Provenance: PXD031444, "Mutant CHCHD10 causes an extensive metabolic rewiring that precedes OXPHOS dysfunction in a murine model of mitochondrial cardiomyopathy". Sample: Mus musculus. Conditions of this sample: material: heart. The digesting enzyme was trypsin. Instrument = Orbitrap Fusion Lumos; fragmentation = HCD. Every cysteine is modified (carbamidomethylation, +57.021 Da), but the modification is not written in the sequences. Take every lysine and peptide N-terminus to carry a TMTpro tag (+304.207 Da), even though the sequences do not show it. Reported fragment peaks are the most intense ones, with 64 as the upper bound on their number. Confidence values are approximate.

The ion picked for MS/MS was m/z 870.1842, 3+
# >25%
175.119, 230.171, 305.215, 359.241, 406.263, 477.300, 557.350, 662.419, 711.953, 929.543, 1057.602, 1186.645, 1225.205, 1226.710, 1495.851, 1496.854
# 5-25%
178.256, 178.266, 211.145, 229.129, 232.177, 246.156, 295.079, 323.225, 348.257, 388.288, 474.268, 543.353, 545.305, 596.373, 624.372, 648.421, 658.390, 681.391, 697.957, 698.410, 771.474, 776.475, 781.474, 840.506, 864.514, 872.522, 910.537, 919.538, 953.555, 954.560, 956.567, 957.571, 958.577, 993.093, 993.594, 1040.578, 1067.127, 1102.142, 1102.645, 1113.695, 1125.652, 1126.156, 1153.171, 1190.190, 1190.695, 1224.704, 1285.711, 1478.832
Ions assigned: 175.119: y1 +R; 246.156: y2 +A; 359.241: y3 +I; 474.268: y4 +D; 545.305: y5 +A; 658.390: y6 +L; 771.474: y7 +I; 872.522: y8 +T; 929.543: y9 +G; 1057.602: y10 +Q; 1186.645: y11 +E; 1285.711: y12 +V; 1495.851: y14 +PL; 993.093: y16++ +GK; 1102.142: y18++ +AF; 406.263: b1 +T; 477.300: b2 +A; 624.372: b3 +F; 681.391: b4 +G; 1113.695: b5 +K; 557.350: b5++; 662.419: b7++ +PL; 711.953: b8++ +V; 776.475: b9++ +E; 840.506: b10++ +Q; 919.538: b12++ +GT; 1125.652: b16++; 229.129: y2-NH3; 1040.578: y10-NH3; 1478.832: y14-NH3; 910.537: b12-H2O++; 596.373: a3; 864.514: p-NH3+++; 211.145: int PL; 305.215: intact tag; 993.594: y16++ isotope; 1102.645: y18++ isotope; 1126.156: b16++ isotope; 1496.854: y14 isotope
ID: TAFGKPLVEQGTILADIAR
ID confidence: high
Error: +2.4 ppm | Explained intensity: 68% | Backbone bonds with an ion: 17 of 18 | Residues the ladder does not order: P6-L7